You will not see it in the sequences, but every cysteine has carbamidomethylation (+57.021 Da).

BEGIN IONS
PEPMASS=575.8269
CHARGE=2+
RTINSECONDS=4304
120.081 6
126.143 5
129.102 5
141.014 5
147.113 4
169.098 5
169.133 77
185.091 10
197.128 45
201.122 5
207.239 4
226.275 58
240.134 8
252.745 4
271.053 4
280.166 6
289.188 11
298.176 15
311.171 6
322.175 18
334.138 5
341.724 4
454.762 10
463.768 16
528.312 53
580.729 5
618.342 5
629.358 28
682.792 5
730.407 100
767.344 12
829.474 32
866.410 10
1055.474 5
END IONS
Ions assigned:
129.102,y1-18
147.113,y1
169.098,int. PA
197.128,a2
201.122,y2-17
240.134,int. PAA
280.166,int. PVT-18
289.188,y3
298.176,int. PVT
311.171,int. PAAA
322.175,b3
454.762,y10-18^2+
463.768,y10^2+
528.312,y6
629.358,y7
730.407,y8
829.474,y9
Best hit: (-17.03)-QIPVTTPAAAAK
Probability: 99%
Other candidates: nothing close
Calculated mass: 1149.6394 Da; Matched intensity: 62%; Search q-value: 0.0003

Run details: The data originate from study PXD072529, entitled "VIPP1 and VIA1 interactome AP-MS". The study covers Synechocystis sp. PCC 6803 and Chlamydomonas reinhardtii. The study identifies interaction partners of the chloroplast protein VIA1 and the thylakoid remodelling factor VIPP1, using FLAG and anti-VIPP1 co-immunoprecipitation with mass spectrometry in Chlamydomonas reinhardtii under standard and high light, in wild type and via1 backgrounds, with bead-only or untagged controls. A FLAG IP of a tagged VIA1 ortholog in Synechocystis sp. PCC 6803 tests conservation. Experimental condition: extract: co-immunoprecipitation eluate, in-gel trypsin digest. Proteolysis: trypsin. For these spectra the fragmentation method was HCD.